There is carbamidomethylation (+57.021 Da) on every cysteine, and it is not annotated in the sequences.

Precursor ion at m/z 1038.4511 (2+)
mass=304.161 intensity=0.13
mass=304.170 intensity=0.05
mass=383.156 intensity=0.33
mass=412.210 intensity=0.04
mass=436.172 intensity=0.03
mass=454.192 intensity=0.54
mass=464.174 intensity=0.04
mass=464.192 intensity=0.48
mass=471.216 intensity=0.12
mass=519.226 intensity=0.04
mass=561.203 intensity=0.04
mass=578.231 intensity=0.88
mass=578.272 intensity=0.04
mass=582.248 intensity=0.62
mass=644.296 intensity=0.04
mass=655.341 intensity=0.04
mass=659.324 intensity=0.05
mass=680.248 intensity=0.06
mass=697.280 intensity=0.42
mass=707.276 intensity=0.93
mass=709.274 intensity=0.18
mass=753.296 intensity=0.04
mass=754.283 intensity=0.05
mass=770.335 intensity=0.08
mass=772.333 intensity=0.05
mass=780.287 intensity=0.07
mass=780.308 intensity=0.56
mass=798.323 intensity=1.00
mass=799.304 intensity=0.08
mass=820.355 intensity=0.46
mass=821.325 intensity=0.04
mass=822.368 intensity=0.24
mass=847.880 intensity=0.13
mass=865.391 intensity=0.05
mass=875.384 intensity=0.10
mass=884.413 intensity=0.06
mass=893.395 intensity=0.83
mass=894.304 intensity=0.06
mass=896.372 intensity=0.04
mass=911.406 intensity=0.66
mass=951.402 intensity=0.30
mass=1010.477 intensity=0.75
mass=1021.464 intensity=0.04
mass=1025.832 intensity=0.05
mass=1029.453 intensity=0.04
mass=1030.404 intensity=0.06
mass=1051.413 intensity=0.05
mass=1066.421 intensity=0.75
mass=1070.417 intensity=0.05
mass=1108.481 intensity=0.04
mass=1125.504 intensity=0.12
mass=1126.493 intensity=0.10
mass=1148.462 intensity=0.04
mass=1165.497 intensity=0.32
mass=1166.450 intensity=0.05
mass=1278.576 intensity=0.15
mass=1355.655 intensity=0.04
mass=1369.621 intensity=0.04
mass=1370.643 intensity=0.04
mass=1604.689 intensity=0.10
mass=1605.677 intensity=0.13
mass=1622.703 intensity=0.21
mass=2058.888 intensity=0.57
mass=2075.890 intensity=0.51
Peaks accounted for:
y2: 304.161
b4: 383.156
b5: 454.192
y3: 464.192
y4-NH3: 561.203
y4: 578.231
b6: 582.248
b7-NH3: 680.248
b7: 697.280
y5: 707.276
b8-H2O: 780.308
b8: 798.323
y6: 820.355
b9-H2O: 893.395
y15-NH3++: 896.372
b9: 911.406
y7: 951.402
b10: 1010.477
precursor-H2O++: 1029.453
y8: 1066.421
b11-NH3: 1108.481
b11: 1125.504
y9-NH3: 1148.462
y9: 1165.497
y10: 1278.576
b13: 1369.621
y13-H2O: 1604.689
y13-NH3: 1605.677
y13: 1622.703
precursor: 2075.890
Top hit: LN[Ammonia-loss]GDAQDTIVDMLENCER
Reliability: 65%
Not ruled out: none of these (35%)
Measured neutral mass: 2074.888 Da

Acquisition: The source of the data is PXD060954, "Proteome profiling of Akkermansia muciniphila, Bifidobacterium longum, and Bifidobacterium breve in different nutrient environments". The material is from Akkermansia muciniphila ATCC BAA-835. The sample: strain: ATCC BAA-835; treatment: monoculture; medium: BHI base medium; material: cell pellet; time: 24 h. The protease here was trypsin. MS instrument: timsTOF Pro.